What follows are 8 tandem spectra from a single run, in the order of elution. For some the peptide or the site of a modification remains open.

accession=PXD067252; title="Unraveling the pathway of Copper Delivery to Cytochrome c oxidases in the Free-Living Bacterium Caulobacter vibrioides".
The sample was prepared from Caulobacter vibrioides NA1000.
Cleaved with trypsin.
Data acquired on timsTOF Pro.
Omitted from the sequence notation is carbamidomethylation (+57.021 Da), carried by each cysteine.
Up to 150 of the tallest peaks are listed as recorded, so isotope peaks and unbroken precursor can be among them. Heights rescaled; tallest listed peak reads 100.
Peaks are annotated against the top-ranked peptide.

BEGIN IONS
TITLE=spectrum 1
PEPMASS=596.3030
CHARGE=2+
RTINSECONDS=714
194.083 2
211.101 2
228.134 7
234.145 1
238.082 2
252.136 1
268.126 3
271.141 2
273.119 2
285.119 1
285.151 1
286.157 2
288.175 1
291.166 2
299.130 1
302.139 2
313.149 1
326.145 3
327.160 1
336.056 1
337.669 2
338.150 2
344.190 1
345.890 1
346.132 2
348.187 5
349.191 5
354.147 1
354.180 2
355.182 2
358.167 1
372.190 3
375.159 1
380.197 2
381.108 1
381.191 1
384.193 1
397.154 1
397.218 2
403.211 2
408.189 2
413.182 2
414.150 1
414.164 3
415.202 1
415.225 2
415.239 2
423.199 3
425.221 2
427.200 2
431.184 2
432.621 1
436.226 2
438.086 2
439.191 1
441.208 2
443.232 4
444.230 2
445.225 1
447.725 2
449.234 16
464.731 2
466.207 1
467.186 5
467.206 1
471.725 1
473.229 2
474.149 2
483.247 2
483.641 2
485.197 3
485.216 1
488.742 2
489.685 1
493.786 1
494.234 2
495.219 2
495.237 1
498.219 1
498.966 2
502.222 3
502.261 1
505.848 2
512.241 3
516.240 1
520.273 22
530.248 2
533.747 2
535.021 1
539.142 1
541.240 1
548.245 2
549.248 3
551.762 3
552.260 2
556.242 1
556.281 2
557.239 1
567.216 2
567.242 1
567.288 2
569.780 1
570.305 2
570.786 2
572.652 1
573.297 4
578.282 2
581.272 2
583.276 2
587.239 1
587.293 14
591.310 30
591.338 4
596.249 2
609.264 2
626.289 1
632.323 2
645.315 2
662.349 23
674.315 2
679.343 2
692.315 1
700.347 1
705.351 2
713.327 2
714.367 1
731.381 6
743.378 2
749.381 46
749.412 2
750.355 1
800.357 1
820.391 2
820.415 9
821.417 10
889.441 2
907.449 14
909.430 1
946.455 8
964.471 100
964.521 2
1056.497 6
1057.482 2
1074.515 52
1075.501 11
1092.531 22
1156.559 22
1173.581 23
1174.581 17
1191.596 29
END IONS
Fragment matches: 234.145 y2; 291.166 y3; 348.187 y4; 449.234 y5; 520.273 y6; 591.310 y7; 662.349 y8; 749.381 y9; 820.415 y10; 907.449 y11; 964.471 y12; 1092.531 y13; 228.134 b2; 285.151 b3; 372.190 b4; 443.232 b5; 530.248 b6; 743.378 b9; 502.261 y6-H2O; 573.297 y7-H2O; 645.315 y8-NH3; 731.381 y9-H2O; 889.441 y11-H2O; 445.225 y11-H2O 2+; 946.455 y12-H2O; 1074.515 y13-H2O; 1075.501 y13-NH3; 268.126 b3-NH3; 354.180 b4-H2O; 425.221 b5-H2O; 512.241 b6-H2O; 583.276 b7-H2O; 587.293 prec-H2O 2+; 1191.596 prec; 273.119 int QGS
Candidate: VQGSASAAATGGSK
Probability: 0.99
PTMs: none
Elemental formula: C47H82N16O20
Bonds covered: 12 of 13
Precursor neutral mass: 1190.591 Da

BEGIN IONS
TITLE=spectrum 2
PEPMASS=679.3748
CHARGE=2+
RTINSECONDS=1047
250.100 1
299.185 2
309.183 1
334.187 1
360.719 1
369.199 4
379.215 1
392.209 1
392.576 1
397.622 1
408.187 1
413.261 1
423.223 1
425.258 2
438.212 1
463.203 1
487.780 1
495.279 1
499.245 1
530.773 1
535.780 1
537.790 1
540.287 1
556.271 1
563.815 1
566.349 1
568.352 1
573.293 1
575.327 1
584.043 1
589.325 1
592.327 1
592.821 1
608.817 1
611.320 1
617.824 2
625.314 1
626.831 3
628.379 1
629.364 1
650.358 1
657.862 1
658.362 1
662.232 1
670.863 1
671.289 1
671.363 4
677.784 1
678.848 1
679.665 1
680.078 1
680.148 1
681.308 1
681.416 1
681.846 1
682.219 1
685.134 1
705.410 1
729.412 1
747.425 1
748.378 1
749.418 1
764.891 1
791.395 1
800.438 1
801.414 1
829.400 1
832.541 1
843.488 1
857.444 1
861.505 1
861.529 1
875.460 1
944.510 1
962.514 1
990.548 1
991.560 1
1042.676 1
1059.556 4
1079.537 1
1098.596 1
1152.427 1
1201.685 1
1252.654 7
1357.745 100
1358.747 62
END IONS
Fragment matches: 369.199 y3; 611.320 y5; 748.378 y6; 962.514 y8; 1059.556 y9; 299.185 b3; 747.425 b7; 495.279 b9 2+; 563.815 b10 2+; 592.327 b11 2+; 944.510 y8-H2O; 379.215 b4-NH3; 729.412 b7-H2O; 843.488 b8-NH3; 670.863 prec-NH3 2+; 1357.745 prec; 1358.747 prec isotope
Candidate: AARPTLHLEHGR
Probability: 0.60
Precursor neutral mass: 1356.735 Da

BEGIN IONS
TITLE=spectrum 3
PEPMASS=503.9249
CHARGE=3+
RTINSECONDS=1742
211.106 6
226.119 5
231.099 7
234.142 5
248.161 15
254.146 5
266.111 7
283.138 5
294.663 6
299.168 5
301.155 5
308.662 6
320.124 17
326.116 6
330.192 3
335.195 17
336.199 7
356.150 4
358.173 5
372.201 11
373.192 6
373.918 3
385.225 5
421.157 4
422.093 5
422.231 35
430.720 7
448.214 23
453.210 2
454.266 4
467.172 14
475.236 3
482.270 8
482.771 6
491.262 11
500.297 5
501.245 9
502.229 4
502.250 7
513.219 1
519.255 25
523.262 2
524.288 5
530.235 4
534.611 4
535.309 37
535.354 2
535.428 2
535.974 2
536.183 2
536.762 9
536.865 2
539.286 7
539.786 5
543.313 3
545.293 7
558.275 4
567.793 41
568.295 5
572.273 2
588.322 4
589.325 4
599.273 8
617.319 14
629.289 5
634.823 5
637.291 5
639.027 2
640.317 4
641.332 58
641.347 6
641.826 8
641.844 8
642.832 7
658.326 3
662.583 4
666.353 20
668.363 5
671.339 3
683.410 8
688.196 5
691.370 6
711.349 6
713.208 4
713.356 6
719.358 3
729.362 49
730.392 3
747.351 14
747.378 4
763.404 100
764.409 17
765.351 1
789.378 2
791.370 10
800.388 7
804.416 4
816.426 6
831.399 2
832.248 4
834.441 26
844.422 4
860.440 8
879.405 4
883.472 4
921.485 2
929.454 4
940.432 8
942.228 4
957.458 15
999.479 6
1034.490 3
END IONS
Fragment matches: 248.161 y2; 335.195 y3; 422.231 y4; 535.309 y5; 666.353 y6; 763.404 y7; 834.441 y8; 539.286 y10 2+; 567.793 y11 2+; 641.332 y12 2+; 747.378 b7; 844.422 b8; 816.426 y8-H2O; 211.106 b2-H2O; 358.173 b3-H2O; 658.326 b6-H2O; 729.362 b7-H2O; 957.458 b9-H2O; 320.124 int FGD; 336.199 y3 isotope; 539.786 y10 2+ isotope; 568.295 y11 2+ isotope; 764.409 y7 isotope
Candidate: EVFGDKAPMISSTK
Probability: 0.99
PTMs: none
Elemental formula: C66H108N16O22S
Bonds covered: 10 of 13
Precursor neutral mass: 1508.753 Da

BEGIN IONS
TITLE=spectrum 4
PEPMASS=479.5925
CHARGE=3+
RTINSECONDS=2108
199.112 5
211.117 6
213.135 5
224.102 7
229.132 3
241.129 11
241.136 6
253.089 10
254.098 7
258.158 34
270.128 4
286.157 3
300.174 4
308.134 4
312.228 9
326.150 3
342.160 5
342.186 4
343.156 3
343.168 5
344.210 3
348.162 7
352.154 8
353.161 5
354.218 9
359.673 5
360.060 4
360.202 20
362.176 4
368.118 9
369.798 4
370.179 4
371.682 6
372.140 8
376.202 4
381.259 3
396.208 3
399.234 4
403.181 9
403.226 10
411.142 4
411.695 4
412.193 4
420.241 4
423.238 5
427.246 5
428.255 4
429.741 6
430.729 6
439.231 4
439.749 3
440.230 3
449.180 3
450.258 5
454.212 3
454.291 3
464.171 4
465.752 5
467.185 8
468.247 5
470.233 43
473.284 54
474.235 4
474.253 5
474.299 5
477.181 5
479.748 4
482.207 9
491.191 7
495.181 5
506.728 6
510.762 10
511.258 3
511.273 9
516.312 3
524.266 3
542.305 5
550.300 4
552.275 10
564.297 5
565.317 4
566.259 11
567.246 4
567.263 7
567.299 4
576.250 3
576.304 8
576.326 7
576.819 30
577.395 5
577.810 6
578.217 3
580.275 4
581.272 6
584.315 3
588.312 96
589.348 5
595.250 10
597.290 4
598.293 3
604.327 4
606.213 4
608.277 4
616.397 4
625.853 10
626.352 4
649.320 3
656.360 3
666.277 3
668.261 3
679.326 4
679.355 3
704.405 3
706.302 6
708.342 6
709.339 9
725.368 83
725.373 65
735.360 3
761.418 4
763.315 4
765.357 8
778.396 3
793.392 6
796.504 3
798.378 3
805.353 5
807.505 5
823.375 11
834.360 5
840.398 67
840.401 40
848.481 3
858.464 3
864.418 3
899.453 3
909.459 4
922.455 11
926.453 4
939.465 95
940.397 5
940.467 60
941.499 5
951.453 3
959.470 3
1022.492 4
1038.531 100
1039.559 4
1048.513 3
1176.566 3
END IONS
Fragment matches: 360.202 y3; 473.284 y4; 588.312 y5; 725.368 y6; 840.398 y7; 939.465 y8; 470.233 y8 2+; 1038.531 y9; 576.304 y10 2+; 625.853 y11 2+; 286.157 b2; 399.234 b3; 229.132 y2-NH3; 342.186 y3-H2O; 343.168 y3-NH3; 708.342 y6-NH3; 823.375 y7-NH3; 411.695 y7-H2O 2+; 412.193 y7-NH3 2+; 510.762 y9-H2O 2+; 567.299 y10-H2O 2+; 258.158 a2; 312.228 int VIV; 368.118 int DHD; 467.185 int VDHD; 626.352 y11 2+ isotope; 940.467 y8 isotope
Candidate: WVIVVDHDINAR
Probability: 0.99
PTMs: none
Elemental formula: C65H101N19O18
Bonds covered: 9 of 11
Precursor neutral mass: 1435.756 Da

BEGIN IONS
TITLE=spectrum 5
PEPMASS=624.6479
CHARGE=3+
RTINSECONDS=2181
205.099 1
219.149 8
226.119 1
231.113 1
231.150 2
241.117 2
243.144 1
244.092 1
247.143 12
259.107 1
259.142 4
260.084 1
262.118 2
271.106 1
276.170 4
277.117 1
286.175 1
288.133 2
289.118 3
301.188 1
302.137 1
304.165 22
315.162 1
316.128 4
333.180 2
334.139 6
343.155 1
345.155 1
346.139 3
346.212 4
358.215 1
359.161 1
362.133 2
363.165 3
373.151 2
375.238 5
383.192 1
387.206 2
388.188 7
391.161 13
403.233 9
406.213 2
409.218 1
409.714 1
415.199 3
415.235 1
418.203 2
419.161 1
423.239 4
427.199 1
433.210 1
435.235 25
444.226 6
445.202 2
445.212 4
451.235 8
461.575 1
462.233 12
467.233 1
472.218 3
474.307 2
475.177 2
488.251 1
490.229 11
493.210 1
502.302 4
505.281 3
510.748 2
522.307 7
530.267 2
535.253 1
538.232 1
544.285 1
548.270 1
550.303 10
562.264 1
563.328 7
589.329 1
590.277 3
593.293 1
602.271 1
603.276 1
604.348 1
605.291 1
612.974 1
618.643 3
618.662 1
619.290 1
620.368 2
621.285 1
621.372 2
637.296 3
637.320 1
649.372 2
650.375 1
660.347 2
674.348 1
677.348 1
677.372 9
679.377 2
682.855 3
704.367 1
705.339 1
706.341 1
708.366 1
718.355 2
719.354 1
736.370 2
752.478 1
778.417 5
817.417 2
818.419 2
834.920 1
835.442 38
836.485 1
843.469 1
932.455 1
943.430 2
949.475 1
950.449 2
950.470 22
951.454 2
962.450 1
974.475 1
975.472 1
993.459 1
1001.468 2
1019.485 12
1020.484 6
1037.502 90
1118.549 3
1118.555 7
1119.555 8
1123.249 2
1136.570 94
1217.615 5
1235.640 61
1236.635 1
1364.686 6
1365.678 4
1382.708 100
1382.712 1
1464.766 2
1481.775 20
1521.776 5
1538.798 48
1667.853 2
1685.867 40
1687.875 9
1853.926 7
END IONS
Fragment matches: 435.235 y3; 563.328 y4; 677.372 y5; 778.417 y6; 950.470 y8; 1136.570 y10; 1235.640 y11; 1382.708 y12; 1481.775 y13; 1538.798 y14; 1685.867 y15; 334.139 b3; 391.161 b4; 490.229 b5; 637.296 b6; 736.370 b7; 835.442 b8; 1037.502 b10; 660.347 y5-NH3; 409.218 y7-H2O 2+; 409.714 y7-NH3 2+; 932.455 y8-H2O; 1118.555 y10-H2O; 1364.686 y12-H2O; 682.855 y12-H2O 2+; 1521.776 y14-NH3; 1667.853 y15-H2O; 834.920 y15-NH3 2+; 316.128 b3-H2O; 373.151 b4-H2O; 472.218 b5-H2O; 619.290 b6-H2O; 718.355 b7-H2O; 817.417 b8-H2O; 1019.485 b10-H2O; 363.165 a4; 462.233 a5; 618.643 prec-H2O 3+; 205.099 int FG; 219.149 int VF-CO; 243.144 int NK; 247.143 int VF; 259.107 int EF-H2O; 277.117 int EF; 286.175 int VVS; 302.137 int VSD; 304.165 int FGV; 346.212 int VFV; 403.233 int GVFV; 433.210 int EFGV; 451.235 int FGVF; 719.354 b7-H2O isotope; 818.419 b8-H2O isotope; 1020.484 b10-H2O isotope; 1119.555 y10-H2O isotope; 1236.635 y11 isotope; 1365.678 y12-H2O isotope
Candidate: GEFGVFVVSDGTNKPYR
Probability: 0.99
PTMs: none
Elemental formula: C85H126N22O26
Bonds covered: 13 of 16
Precursor neutral mass: 1870.922 Da

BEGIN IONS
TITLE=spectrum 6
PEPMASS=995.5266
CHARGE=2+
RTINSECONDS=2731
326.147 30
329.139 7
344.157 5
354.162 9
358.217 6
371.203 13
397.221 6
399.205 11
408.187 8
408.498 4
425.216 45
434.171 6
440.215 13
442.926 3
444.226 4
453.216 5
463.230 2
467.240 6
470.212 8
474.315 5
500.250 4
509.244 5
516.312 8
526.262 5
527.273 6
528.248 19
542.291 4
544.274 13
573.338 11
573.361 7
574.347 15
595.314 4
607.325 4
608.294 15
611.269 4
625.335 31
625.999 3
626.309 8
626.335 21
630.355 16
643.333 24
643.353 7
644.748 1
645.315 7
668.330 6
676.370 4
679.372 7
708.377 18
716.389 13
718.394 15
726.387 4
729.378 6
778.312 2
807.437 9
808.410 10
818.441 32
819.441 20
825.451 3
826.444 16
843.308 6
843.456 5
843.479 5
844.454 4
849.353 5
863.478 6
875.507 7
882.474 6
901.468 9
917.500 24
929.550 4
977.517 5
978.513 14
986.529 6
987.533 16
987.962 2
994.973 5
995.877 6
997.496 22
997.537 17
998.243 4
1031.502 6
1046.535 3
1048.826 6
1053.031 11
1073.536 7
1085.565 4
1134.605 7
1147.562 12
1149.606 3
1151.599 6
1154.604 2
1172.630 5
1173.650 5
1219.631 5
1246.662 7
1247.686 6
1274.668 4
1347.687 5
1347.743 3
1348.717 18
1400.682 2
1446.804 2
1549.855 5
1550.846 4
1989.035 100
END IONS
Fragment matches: 516.312 y4; 573.338 y5; 630.355 y6; 818.441 y8; 917.500 y9; 1046.535 y10; 1246.662 y12; 1347.687 y13; 1446.804 y14; 344.157 b3; 544.274 b5; 643.333 b6; 843.456 b8; 1073.536 b10; 1172.630 b11; 326.147 b3-H2O; 425.216 b4-H2O; 526.262 b5-H2O; 625.335 b6-H2O; 626.309 b6-NH3; 726.387 b7-H2O; 825.451 b8-H2O; 826.444 b8-NH3; 1154.604 b11-H2O; 1400.682 b14-NH3; 986.529 prec-H2O 2+; 626.335 b6-H2O isotope; 819.441 y8 isotope; 844.454 b8 isotope
Candidate: NQTVTVTVTEVTSGGIEVR
Probability: 0.99
PTMs: none
Elemental formula: C83H144N24O32
Bonds covered: 11 of 18
Precursor neutral mass: 1989.039 Da

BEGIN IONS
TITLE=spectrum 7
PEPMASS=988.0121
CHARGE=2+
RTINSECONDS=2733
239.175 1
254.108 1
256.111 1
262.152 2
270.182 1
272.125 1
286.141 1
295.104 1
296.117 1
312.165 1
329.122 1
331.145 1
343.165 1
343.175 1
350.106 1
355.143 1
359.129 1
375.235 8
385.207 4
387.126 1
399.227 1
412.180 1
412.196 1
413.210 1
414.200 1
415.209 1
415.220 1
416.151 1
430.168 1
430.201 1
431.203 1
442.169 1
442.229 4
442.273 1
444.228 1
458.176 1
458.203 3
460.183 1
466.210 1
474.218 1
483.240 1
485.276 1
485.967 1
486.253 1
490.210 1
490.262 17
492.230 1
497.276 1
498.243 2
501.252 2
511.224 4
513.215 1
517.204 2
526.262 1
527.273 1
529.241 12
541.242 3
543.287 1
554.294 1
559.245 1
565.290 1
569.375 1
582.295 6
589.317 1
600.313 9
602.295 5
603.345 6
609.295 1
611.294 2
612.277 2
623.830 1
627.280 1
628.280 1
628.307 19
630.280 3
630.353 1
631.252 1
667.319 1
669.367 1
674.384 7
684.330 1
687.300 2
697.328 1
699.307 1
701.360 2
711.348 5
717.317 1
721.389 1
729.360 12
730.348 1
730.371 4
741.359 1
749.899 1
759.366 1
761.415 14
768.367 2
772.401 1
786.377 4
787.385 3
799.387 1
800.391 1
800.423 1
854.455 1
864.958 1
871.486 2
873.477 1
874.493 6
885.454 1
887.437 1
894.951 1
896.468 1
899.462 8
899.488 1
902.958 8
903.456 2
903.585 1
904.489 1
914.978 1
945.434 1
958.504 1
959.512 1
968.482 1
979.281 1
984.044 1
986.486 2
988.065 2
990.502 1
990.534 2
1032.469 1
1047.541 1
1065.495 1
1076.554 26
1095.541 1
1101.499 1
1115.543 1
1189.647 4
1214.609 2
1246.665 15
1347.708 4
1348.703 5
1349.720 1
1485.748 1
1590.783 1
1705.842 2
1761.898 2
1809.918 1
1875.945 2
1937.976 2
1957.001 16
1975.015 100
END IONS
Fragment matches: 262.152 y2; 375.235 y3; 490.262 y4; 603.345 y5; 674.384 y6; 761.415 y7; 874.493 y8; 1076.554 y10; 1189.647 y11; 1246.665 y12; 623.830 y12 2+; 1347.708 y13; 1705.842 y16; 902.958 y17 2+; 1875.945 y18; 270.182 b3; 385.207 b4; 442.229 b5; 628.307 b6; 729.360 b7; 786.377 b8; 899.462 b9; 1214.609 b12; 1485.748 b15; 486.253 y9-H2O 2+; 711.348 b7-H2O; 768.367 b8-H2O; 968.482 b10-H2O; 600.313 a6; 701.360 a7; 1975.015 prec; 272.125 int VDG; 286.141 int AVD; 458.203 int VDGW; 460.183 int DGWT; 787.385 b8 isotope; 903.456 y17 2+ isotope; 1348.703 y13 isotope
Candidate: VAVDGWTGLSDLSAIDLSR
Probability: 0.99
PTMs: none
Elemental formula: C86H139N23O30
Bonds covered: 16 of 18
Precursor neutral mass: 1974.010 Da

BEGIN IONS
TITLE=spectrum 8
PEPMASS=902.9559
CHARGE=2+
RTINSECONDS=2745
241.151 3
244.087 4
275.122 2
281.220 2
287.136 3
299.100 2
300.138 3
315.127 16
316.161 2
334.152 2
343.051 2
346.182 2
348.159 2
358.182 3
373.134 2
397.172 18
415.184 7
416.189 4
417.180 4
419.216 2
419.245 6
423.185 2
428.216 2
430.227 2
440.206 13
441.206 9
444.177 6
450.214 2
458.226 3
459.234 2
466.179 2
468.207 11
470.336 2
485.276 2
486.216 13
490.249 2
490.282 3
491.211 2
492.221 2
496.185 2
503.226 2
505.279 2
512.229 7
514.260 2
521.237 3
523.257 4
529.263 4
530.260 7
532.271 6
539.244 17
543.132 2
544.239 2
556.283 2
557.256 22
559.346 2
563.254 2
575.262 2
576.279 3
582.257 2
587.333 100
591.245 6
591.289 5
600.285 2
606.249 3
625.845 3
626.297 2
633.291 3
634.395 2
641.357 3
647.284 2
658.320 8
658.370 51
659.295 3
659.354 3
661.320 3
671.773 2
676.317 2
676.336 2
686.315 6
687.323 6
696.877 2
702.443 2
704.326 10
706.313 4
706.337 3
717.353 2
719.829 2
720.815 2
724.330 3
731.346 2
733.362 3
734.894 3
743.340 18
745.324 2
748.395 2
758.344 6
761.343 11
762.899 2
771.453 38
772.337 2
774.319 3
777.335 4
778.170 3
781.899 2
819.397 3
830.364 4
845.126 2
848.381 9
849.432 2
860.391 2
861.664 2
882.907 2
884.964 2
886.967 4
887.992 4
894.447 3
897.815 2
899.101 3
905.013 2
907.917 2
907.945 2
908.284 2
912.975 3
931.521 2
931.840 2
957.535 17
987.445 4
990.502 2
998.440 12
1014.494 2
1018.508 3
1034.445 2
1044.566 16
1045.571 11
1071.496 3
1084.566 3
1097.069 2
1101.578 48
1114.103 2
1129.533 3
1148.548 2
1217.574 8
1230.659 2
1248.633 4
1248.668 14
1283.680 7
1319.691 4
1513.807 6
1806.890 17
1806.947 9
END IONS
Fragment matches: 419.245 y3; 490.282 y4; 587.333 y5; 658.370 y6; 771.453 y7; 957.535 y8; 1044.566 y9; 1101.578 y10; 1248.668 y11; 1319.691 y12; 781.899 y15 2+; 415.184 b4; 486.216 b5; 557.256 b6; 704.326 b7; 761.343 b8; 848.381 b9; 1034.445 b10; 1084.566 y10-NH3; 1230.659 y11-H2O; 397.172 b4-H2O; 468.207 b5-H2O; 539.244 b6-H2O; 686.315 b7-H2O; 743.340 b8-H2O; 830.364 b9-H2O; 1129.533 b11-H2O; 458.226 a5; 529.263 a6; 894.447 prec-NH3 2+; 300.138 int PAM; 416.189 b4 isotope; 1045.571 y9 isotope
Candidate: ELGDAAFGSWIAPAMLR
Probability: 0.99
PTMs: none
Elemental formula: C82H125N21O23S
Bonds covered: 12 of 16
Precursor neutral mass: 1803.897 Da